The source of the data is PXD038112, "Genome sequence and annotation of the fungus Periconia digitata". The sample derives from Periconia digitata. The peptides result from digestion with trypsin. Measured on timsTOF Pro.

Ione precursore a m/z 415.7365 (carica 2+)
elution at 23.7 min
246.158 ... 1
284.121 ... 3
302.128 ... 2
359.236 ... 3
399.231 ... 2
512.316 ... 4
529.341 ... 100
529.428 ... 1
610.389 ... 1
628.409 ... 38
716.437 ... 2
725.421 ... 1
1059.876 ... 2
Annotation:
246.16	y_2
359.24	y_3
529.34	y_5
628.41	y_6
399.23	y_4-NH3
512.32	y_5-NH3
284.12	b_3-H2O
Call: DSVLGLAR [high, 99%]
PTMs: none
Formula: C35H63N11O12
Matched intensity: 94%
Bonds covered: 4 of 7
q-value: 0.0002
Protein match: Branched-chain-amino-acid aminotransferase (PDIGIT_LOCUS986, A0A9W4U0V8)
Species: Periconia digitata
Order not shown by the fragments: D1-S2, L4-G5, A7-R8